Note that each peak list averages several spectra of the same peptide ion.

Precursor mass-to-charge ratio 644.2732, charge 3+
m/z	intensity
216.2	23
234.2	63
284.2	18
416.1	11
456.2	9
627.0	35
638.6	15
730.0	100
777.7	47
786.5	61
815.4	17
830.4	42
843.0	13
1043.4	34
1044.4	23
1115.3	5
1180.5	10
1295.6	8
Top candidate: GNTSLYDHNNN(+0.98)TSDYSK
Probability correct: 0.65
Next best: GNTSLYDHNN(+0.98)NTSDYSK, probability 0.10; GNTSLYDHN(+0.98)NNTSDYSK, probability 0.10
The site of the modification is ambiguous.
From protein: Protease 7 (ompT, P09169)
Residues: 281-297
Ions assigned, taking the likeliest candidate:
- 234.2: y2
- 815.4: y7
- 1043.4: y9
- 1180.5: y10
- 1295.6: y11
- 730.0: y12++
- 786.5: y13++
- 216.2: y2-H2O
- 456.2: y8-H2O++ or b5-NH3
- 638.6: parent-H2O+++
- 1044.4: y9 isotope

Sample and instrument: The sample analysed here came from Escherichia coli. The technique used to fragment the peptides was HCD. MS2 resolution: low (0.5 m/z tolerance).